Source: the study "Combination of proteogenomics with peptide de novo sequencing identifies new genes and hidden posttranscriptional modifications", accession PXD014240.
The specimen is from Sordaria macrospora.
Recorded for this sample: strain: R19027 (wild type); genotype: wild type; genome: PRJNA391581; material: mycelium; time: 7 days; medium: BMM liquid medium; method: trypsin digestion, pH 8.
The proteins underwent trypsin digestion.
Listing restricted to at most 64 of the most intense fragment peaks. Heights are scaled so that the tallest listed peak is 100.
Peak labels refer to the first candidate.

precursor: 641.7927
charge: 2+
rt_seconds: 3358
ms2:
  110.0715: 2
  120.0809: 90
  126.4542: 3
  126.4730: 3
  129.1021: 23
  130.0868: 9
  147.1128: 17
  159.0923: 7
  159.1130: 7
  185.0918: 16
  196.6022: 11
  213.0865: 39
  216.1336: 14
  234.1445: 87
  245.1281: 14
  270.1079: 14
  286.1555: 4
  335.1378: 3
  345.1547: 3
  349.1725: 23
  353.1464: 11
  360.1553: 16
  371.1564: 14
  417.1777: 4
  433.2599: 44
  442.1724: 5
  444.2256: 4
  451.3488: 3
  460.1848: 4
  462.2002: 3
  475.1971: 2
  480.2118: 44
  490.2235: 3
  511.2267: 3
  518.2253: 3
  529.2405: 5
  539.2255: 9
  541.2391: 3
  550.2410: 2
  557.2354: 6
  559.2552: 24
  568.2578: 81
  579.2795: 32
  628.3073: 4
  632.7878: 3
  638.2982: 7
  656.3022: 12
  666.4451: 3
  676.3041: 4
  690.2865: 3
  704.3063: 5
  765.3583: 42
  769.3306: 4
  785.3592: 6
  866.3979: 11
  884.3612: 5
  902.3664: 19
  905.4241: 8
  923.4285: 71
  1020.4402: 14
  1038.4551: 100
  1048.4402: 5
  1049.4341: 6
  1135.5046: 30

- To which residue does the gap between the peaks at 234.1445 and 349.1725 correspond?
  With a residue mass of 115.0269, aspartate (D) matches the gap of 115.0280.

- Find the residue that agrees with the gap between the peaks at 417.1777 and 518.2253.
  The gap is 101.0476, which matches threonine (T), residue mass 101.0477.

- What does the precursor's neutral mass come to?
  1281.571 Da, calculated as (m/z − 1.00728) × 2.

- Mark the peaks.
  147.11: y1 +K; 234.14: y2 +S; 349.17: y3 +D; 480.21: y4 +M; 579.28: y5 +V; 765.36: y6 +W; 923.43: y8 +GT; 1038.46: y9 +D; 1135.50: y10 +P; 568.26: y10++; 245.13: b2 +FP; 360.16: b3 +D; 417.18: b4 +G; 518.23: b5 +T; 704.31: b6 +W; 1049.43: b9 +VMD; 129.10: y1-H2O; 130.09: y1-NH3; 216.13: y2-H2O; 462.20: y4-H2O; 905.42: y8-H2O; 1020.44: y9-H2O; 559.26: y10-H2O++; 785.36: b7-H2O; 676.30: a6; 632.79: parent-H2O++; 185.09: PD-CO internal; 213.09: PD internal; 270.11: PDG internal; 286.16: WV internal; 345.15: GTW internal; 371.16: PDGT internal; 444.23: GTWV internal; 460.18: DGTW internal; 557.24: PDGTW internal; 656.30: PDGTWV internal; 120.08: immonium F; 159.09: immonium W

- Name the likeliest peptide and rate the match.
  FPDGTWVMDSK
Estimated confidence: very high, 99%
Runners-up: none found

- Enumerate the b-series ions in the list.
  b2, b3, b4, b5, b6 and b9.

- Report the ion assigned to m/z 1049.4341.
  The peak at m/z 1049.4341 comes from b9, that is, the first 9 residues (FPDGTWVMD), charge 1+.

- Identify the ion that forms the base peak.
  It is y9 at m/z 1038.4551: the last 9 residues (DGTWVMDSK), charge 1+.

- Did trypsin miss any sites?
  No.